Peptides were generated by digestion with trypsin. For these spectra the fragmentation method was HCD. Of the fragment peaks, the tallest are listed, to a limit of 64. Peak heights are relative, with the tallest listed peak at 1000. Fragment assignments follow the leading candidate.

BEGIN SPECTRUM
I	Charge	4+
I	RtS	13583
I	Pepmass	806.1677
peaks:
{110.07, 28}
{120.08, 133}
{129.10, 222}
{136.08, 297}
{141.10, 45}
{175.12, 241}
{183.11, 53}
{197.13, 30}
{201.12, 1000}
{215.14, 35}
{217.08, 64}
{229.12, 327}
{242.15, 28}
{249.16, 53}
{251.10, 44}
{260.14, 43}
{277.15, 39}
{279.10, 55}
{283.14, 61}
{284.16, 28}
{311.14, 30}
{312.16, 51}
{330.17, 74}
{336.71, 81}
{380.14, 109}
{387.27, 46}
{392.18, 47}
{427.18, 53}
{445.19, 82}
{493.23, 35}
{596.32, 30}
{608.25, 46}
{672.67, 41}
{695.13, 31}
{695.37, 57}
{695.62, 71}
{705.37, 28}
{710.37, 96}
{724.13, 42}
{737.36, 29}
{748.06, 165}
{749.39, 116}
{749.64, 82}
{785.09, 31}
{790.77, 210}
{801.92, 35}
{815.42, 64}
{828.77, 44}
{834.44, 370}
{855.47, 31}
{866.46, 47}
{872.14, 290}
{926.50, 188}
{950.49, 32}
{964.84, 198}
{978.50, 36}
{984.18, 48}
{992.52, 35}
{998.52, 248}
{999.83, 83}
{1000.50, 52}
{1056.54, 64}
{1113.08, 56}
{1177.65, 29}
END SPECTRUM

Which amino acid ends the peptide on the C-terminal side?
It is arginine (R).

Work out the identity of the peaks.
y1+ = 175.12, y3+ = 387.27, y5++ = 336.71, y12++ = 705.37, y14++ = 815.42, y17+++ = 672.67, y18+++ = 710.37, y19+++ = 748.06, y20+++ = 790.77, y21+++ = 834.44, y22+++ = 872.14, y23+++ = 926.50, y24+++ = 964.84, y25+++ = 998.52, b2+ = 229.12, b3+ = 330.17, b4+ = 445.19, b5+ = 608.25, y7-NH3+ = 855.47, y18-NH3++ = 1056.54, y19-NH3++ = 1113.08, b3-H2O+ = 312.16, b4-H2O+ = 427.18, a2+ = 201.12, parent-NH3++++ = 801.92, internal-LT-H2O = 197.13, internal-LT = 215.14, internal-TD = 217.08, internal-YL-CO = 249.16, internal-YS = 251.10, internal-MK = 260.14, internal-YL = 277.15, internal-DY = 279.10, internal-TDY = 380.14, internal-DYL = 392.18, internal-LTDY = 493.23, immonium F = 120.08, immonium Y = 136.08

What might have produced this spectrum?
DLTDYLMKILTERGYSFTTTAEREIVR
Certainty: confident, 99%

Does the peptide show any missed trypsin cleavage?
The chain stayed uncut after K8, R13 and R23, which makes 3.